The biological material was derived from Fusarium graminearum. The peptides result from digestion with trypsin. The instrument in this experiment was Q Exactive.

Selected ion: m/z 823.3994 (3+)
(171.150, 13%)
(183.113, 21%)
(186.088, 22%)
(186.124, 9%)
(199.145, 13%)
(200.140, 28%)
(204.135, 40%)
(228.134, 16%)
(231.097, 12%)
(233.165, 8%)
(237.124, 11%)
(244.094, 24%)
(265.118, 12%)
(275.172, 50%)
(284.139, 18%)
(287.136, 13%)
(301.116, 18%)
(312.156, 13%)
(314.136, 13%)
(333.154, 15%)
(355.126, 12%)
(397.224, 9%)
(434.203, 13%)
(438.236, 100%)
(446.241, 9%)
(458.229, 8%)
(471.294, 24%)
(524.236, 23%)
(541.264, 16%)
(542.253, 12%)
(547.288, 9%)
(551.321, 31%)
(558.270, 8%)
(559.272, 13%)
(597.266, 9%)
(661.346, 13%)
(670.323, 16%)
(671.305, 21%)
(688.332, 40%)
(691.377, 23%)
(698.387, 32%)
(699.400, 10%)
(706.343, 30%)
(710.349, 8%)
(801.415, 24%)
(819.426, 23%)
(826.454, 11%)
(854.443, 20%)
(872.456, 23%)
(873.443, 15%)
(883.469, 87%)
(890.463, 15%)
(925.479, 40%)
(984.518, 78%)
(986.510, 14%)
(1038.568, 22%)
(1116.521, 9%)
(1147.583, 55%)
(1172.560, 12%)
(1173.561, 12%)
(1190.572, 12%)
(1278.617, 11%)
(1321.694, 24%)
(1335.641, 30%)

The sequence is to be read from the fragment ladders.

Converting the precursor at m/z 823.3994 (3+) to neutral mass gives 2467.176 Da.

y fragments, read from the C-terminus, starting with one water and one proton (19.018):
y2 204.135: +185.117 = maybe G + K; order not shown
y3 275.172: +71.037 = A
y4 438.236: +163.064 = Y
y5 551.321: +113.085 = L/I
y6 698.387: +147.066 = F
y7 826.454: +128.067 = Q
y8 883.469: +57.015 = G
y9 984.518: +101.049 = T
y10 1147.583: +163.065 = Y
y11 1278.617: +131.034 = M
y12 1335.641: +57.024 = G
The last y ion falls 1132.54 short of MH+, which corresponds to a gap, left open

b series, N-terminal end first, starting from the mass of a proton (1.007):
b2 228.134: +227.127 = maybe A + R, or L/I + N, or Q + V; order not shown
b4 458.229: +230.095 = maybe E + T, or M + V; order not shown
b5 559.272: +101.043 = T
b6 706.343: +147.071 = F
b7 819.426: +113.083 = L/I
b8 890.463: +71.037 = A
b ion 1190.572: +300.109 = maybe H + Y, or N + W; order not shown

The complement of y 1335.641 lies 243.09 from b 890.463: maybe D + Q, or E + N, or G + W; order not shown

Sequence with mass gaps: <gap 227.127><gap 230.095>TFLA<gap 243.09>GMYTGQFLYA<gap 185.117>. Leu and Ile weigh the same, so both are written L.

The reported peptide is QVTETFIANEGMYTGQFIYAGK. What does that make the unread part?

227.127 = QV (calculated 227.127)
230.095 = TE (calculated 230.090)
243.09 = NE (calculated 243.086)
185.117 = GK (calculated 185.116)
The peptide's calculated mass is 2467.173 Da.

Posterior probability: 99%
Peak identities: int. AN (186.088), y2-H2O (186.124), a2 (200.140), y2 (204.135), b2 (228.134), int. TE (231.097), int. YT-CO (237.124), int. NE (244.094), int. YT (265.118), y3 (275.172), int. TGQ (287.136), int. NEG (301.116), b3-NH3 (312.156), int. GQF (333.154), int. TGQF (434.203), y4 (438.236), int. FIAN (446.241), b4 (458.229), b5-H2O (541.264), y5 (551.321), b5 (559.272), b6-H2O (688.332), y6 (698.387), b6 (706.343), b7-H2O (801.415), b7 (819.426), y7 (826.454), b8-H2O (872.456), b8-NH3 (873.443), y8 (883.469), b8 (890.463), y9 (984.518), b10-NH3 (1116.521), y10 (1147.583), b11-H2O (1172.560), b11-H2O M+1 (1173.561), b11 (1190.572), y11 (1278.617), y12 (1335.641)